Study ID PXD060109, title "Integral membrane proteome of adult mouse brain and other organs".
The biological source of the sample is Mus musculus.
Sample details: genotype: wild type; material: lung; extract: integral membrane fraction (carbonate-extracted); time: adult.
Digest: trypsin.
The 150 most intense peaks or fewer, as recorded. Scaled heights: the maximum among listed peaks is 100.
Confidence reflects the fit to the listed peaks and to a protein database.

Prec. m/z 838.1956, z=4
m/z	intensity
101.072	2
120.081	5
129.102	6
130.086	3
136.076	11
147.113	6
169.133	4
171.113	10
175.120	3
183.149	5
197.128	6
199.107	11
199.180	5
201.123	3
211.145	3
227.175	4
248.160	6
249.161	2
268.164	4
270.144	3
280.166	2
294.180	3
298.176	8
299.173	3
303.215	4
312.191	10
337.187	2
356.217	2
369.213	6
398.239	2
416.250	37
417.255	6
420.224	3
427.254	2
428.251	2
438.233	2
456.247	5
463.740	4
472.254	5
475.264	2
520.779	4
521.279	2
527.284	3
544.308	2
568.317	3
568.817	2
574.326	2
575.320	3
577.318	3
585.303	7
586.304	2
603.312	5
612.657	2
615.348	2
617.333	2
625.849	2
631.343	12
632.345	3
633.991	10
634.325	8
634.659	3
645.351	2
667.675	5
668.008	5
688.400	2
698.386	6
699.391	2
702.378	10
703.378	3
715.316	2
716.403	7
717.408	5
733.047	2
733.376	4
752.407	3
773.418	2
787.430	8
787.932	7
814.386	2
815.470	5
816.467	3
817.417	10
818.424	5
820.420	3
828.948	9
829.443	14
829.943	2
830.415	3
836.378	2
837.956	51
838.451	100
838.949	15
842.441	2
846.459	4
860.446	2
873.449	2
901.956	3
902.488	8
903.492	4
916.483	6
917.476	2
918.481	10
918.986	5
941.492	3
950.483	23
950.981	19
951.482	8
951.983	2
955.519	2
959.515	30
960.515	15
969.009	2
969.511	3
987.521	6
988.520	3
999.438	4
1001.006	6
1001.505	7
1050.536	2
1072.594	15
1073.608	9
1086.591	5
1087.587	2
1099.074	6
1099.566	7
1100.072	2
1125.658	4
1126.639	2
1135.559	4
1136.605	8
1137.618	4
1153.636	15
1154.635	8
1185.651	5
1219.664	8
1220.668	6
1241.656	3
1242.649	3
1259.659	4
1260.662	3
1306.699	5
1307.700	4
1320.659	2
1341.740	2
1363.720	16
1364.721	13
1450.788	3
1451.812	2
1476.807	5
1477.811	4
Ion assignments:
y1	147.113
y2	303.215
y4	475.264
y5	574.326
y8	817.417
y9	916.483
y10	987.521
y11	1086.591
y12	1185.651
y14	1341.740
y18++	873.449
y19++	901.956
y20++	950.483
y20+++	633.991
y21++	1001.006
y21+++	667.675
y22++	1050.536
y23++	1099.074
y23+++	733.047
b3	299.173
b8++	472.254
b9++	520.779
b10	1153.636
b10++	577.318
b11++	625.849
y1-H2O	129.102
y1-NH3	130.086
y15-NH3++	698.386
y16-H2O	1451.812
y20-CH4SO++	918.481
y21-CH4SO++	969.009
b8-NH3++	463.740
b10-NH3	1136.605
b10-H2O++	568.317
b11-NH3++	617.333
a1	101.072
int. PVT-H2O	280.166
int. PVT	298.176
imm(Y)	136.076
b9++ isotope	521.279
b10-H2O++ isotope	568.817
y20+++ isotope	634.325
y20+++ 2nd isotope	634.659
y21+++ isotope	668.008
y23+++ isotope	733.376
y8 isotope	818.424
y20-CH4SO++ isotope	918.986
y20++ isotope	950.981
y20++ 2nd isotope	951.482
y20++ 3rd isotope	951.983
y21-CH4SO++ isotope	969.511
y10 isotope	988.520
y21++ isotope	1001.505
y11 isotope	1087.587
b10-NH3 isotope	1137.618
b10 isotope	1154.635
Proposed sequence: QGLYDRLPPLPVTPGM(+15.99)EGAGVVVAVGEGVGDRK - 0.99
Modified residues: oxidation on M16; Calculated monoisotopic mass: 3348.7500 Da; Matched intensity: 31%; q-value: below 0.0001; Source protein: Synaptic vesicle membrane protein VAT-1 homolog (Vat1, Q62465); Residues: 110-142; Taxon: Mus musculus; Measured neutral mass: 3348.753 Da; Residues the ladder does not order: Q1-L3, Y4-P8, M16-A19, G20-V21, G26-G28, G30-D31